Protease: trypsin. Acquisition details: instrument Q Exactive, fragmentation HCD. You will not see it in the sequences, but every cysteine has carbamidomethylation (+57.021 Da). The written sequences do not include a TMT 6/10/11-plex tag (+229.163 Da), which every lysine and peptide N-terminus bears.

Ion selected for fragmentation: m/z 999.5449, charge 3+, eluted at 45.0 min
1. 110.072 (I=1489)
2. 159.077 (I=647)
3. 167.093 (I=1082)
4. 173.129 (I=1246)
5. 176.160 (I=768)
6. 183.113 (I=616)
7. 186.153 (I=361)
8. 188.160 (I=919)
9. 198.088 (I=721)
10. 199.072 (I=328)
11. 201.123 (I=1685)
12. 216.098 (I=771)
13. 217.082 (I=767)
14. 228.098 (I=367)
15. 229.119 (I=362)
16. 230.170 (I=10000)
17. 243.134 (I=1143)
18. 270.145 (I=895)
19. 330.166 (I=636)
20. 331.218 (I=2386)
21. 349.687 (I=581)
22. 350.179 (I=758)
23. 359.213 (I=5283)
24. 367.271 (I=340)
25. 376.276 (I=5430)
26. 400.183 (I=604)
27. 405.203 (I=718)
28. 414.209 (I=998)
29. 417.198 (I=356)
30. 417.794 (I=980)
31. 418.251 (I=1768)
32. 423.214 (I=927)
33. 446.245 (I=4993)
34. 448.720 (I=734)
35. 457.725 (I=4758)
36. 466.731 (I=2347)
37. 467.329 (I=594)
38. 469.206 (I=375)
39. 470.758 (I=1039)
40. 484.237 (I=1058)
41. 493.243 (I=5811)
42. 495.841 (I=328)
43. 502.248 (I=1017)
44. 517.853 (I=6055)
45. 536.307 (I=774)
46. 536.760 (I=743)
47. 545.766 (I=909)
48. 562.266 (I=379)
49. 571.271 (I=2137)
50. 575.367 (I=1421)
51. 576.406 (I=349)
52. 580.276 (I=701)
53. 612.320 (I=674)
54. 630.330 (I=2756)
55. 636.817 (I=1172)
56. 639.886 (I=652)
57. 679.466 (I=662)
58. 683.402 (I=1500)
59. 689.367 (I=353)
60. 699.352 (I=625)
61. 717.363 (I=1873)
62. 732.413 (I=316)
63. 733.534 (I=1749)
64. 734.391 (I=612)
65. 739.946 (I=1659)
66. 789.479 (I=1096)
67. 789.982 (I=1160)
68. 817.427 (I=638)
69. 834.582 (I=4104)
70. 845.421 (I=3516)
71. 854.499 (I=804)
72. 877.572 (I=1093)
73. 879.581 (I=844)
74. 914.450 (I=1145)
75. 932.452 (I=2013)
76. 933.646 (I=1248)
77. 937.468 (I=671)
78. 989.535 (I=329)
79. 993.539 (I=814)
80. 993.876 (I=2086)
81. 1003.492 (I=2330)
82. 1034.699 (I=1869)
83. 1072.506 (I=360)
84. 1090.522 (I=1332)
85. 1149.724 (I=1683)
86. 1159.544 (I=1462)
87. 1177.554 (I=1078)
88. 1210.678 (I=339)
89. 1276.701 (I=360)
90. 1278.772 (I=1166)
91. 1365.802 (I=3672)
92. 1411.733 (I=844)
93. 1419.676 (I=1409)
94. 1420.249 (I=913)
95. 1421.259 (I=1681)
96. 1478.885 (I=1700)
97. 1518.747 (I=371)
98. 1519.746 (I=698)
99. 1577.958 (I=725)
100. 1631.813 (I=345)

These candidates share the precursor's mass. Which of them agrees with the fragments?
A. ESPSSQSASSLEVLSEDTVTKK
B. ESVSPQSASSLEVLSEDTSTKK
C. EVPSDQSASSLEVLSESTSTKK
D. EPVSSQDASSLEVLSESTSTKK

Choose A, ESPSSQSASSLEVLSEDTVTKK. b and y ions matched: 30 for A, 7 for B, 6 for C and 6 for D.

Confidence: 99%
Fragment matches: cleaved tag at 230.17, y5(2+) at 517.85, y1 at 376.28, b1 at 359.21, b2 at 446.25, y3 at 834.58, y8 at 1365.80, b6 at 845.42, b4 at 630.33, a1 at 331.22, b8 at 1003.49, parent-NH3(3+) at 993.88, b7 at 932.45, b5 at 717.36, y5 at 1034.70, a2 at 418.25, y2 at 733.53, y9 at 1478.89, int. SL at 201.12, y6 at 1149.72, y9(2+) at 739.95, y8(2+) at 683.40, b10-H2O at 1159.54, y6(2+) at 575.37, b12 at 1419.68, b9 at 1090.52, y4 at 933.65, int. SL-CO at 173.13, y7 at 1278.77, y10(2+)+i at 789.98, b7-H2O at 914.45, int. LE at 243.13, y10(2+) at 789.48, b10 at 1177.55, y3(2+) at 417.79, parent-H2O(3+) at 993.54, int. SQ at 216.10, int. SE at 217.08, y10 at 1577.96, int. SQ-H2O at 198.09, b4-H2O at 612.32, y7(2+) at 639.89, int. SA at 159.08, a6 at 817.43, int. SLE at 330.17, b5-H2O at 699.35, int. SL-H2O at 183.11, int. PSSQ at 400.18, y4(2+) at 467.33, b13 at 1518.75, int. EV at 229.12, b9-H2O at 1072.51, int. SSLE at 417.20, a5 at 689.37, y2(2+) at 367.27, int. SE-H2O at 199.07